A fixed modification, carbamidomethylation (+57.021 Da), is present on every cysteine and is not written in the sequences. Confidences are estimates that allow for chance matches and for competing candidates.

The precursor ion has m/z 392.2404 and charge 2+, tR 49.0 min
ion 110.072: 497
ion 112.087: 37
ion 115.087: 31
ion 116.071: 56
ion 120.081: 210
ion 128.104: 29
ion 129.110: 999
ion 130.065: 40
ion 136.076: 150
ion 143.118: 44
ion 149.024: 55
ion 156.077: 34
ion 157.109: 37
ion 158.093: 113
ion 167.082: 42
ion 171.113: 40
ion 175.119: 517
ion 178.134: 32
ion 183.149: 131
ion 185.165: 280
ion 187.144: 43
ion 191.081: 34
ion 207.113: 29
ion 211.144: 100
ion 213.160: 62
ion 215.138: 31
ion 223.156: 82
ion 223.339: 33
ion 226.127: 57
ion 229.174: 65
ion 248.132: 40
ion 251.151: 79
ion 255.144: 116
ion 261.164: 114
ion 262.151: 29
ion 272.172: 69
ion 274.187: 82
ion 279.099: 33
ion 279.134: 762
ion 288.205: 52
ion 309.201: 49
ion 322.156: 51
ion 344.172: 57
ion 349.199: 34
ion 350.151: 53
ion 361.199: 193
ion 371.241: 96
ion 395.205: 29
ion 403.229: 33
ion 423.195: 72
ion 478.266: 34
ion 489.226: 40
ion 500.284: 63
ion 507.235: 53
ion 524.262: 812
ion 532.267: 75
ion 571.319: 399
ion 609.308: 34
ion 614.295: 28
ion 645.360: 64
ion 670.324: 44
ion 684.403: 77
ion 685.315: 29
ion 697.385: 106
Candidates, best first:
* VLAEVPR | 99%
Molecular formula: C35H62N10O10 | Theoretical neutral mass: 782.4650 Da | Error: +1.5 ppm | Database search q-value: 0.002 | Cleavage: one end was not made by the enzyme
Fragment matches:
ion 110.072: 497 [unassigned]
ion 112.087: 37 [Imm-R-NH3]
ion 115.087: 31 [unassigned]
ion 116.071: 56 [unassigned]
ion 120.081: 210 [unassigned]
ion 128.104: 29 [unassigned]
ion 129.110: 999 [unassigned]
ion 130.065: 40 [unassigned]
ion 136.076: 150 [unassigned]
ion 143.118: 44 [unassigned]
ion 149.024: 55 [unassigned]
ion 156.077: 34 [unassigned]
ion 157.109: 37 [y1-H2O]
ion 158.093: 113 [y1-NH3]
ion 167.082: 42 [unassigned]
ion 171.113: 40 [unassigned]
ion 175.119: 517 [y1]
ion 178.134: 32 [unassigned]
ion 183.149: 131 [unassigned]
ion 185.165: 280 [a2]
ion 187.144: 43 [unassigned]
ion 191.081: 34 [unassigned]
ion 207.113: 29 [unassigned]
ion 211.144: 100 [unassigned]
ion 213.160: 62 [b2]
ion 215.138: 31 [unassigned]
ion 223.156: 82 [unassigned]
ion 223.339: 33 [unassigned]
ion 226.127: 57 [unassigned]
ion 229.174: 65 [unassigned]
ion 248.132: 40 [unassigned]
ion 251.151: 79 [unassigned]
ion 255.144: 116 [y2-NH3]
ion 261.164: 114 [unassigned]
ion 262.151: 29 [unassigned]
ion 272.172: 69 [y2]
ion 274.187: 82 [unassigned]
ion 279.099: 33 [unassigned]
ion 279.134: 762 [unassigned]
ion 288.205: 52 [unassigned]
ion 309.201: 49 [unassigned]
ion 322.156: 51 [unassigned]
ion 344.172: 57 [unassigned]
ion 349.199: 34 [unassigned]
ion 350.151: 53 [unassigned]
ion 361.199: 193 [unassigned]
ion 371.241: 96 [y3]
ion 395.205: 29 [unassigned]
ion 403.229: 33 [unassigned]
ion 423.195: 72 [unassigned]
ion 478.266: 34 [unassigned]
ion 489.226: 40 [unassigned]
ion 500.284: 63 [y4]
ion 507.235: 53 [unassigned]
ion 524.262: 812 [unassigned]
ion 532.267: 75 [unassigned]
ion 571.319: 399 [y5]
ion 609.308: 34 [unassigned]
ion 614.295: 28 [unassigned]
ion 645.360: 64 [unassigned]
ion 670.324: 44 [unassigned]
ion 684.403: 77 [y6]
ion 685.315: 29 [unassigned]
ion 697.385: 106 [unassigned]

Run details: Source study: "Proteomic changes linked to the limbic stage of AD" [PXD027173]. Organism: Homo sapiens. The sample: material: brain tissue, entorhinal cortex; clinical group: Alzheimer's disease (Braak stage III-IV); extract: NAS-d3 chemical acetylation, unenriched peptides (global proteome and acetylome). Protease for the digest: trypsin. Note that the data were acquired on Q Exactive HF with HCD fragmentation.